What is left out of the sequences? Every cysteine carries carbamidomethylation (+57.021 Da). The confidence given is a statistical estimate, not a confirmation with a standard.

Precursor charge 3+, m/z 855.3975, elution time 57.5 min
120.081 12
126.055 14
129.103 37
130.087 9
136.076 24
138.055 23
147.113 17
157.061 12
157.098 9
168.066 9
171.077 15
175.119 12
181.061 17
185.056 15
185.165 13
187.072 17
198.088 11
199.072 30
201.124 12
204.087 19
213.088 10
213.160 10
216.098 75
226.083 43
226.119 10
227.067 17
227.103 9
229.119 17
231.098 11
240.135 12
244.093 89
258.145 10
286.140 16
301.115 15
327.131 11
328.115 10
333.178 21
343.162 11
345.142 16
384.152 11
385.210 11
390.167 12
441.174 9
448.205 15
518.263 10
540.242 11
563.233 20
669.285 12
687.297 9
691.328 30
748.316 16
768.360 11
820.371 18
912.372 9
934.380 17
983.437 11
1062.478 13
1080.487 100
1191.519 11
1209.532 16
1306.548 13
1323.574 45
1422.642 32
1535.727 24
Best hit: NETGGGEGVEVLVNEPYEKDDGEK
Est. probability: 99%
PTMs: none | Error: +5.6 ppm | Bond coverage: 14 of 23 | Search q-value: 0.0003 | Neutral mass: 2563.171 Da | Order not fixed by the main ion series: N1-E2, G4-V11, G22-E23
What each peak is:
120.081 12 ?
126.055 14 ?
129.103 37 y1-18
130.087 9 y1-17
136.076 24 Y immonium
138.055 23 ?
147.113 17 y1
157.061 12 ?
157.098 9 int GV
168.066 9 ?
171.077 15 ?
175.119 12 ?
181.061 17 ?
185.056 15 ?
185.165 13 int VL-28
187.072 17 int GE
198.088 11 ?
199.072 30 ?
201.124 12 int VE-28
204.087 19 ?
213.088 10 int ET-18
213.160 10 int VL
216.098 75 a2
226.083 43 b2-18
226.119 10 ?
227.067 17 b2-17
227.103 9 int EP
229.119 17 int VE
231.098 11 int ET
240.135 12 ?
244.093 89 b2
258.145 10 y2-18
286.140 16 int EGV
301.115 15 int GGGE
327.131 11 b3-18
328.115 10 b3-17
333.178 21 y3
343.162 11 int VNE
345.142 16 b3
384.152 11 b4-18
385.210 11 int GVEV
390.167 12 int EPY
441.174 9 b5-18
448.205 15 y4
518.263 10 int PYEK
540.242 11 ?
563.233 20 y5
669.285 12 ?
687.297 9 ?
691.328 30 y6
748.316 16 int PYEKDD
768.360 11 y13^2
820.371 18 y7
912.372 9 b10-18
934.380 17 ?
983.437 11 y8
1062.478 13 y9-18
1080.487 100 y9
1191.519 11 y10-18
1209.532 16 y10
1306.548 13 y11-17
1323.574 45 y11
1422.642 32 y12
1535.727 24 y13

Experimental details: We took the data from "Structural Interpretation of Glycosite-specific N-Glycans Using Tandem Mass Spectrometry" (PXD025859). The study develops StrucGP, an algorithm for interpreting site-specific N-glycan structures on intact glycopeptides from tandem mass spectra. Intact glycopeptides from mouse brain, Drosophila cells and a mixture of four standard glycoproteins were analysed, using different combinations of desalting and enrichment columns and exoglycosidase digestions (sialidase, fucosidase, hexosaminidase, galactosidase) to validate the structure assignments. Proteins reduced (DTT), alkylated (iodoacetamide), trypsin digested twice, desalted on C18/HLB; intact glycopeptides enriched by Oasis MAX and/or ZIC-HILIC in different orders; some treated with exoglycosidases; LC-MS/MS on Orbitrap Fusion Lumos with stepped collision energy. The sample: organism: Mus musculus; material: brain; treatment: sialidase. Enzymatic digestion was performed using trypsin. Instrument: Orbitrap Fusion Lumos; fragmentation: HCD.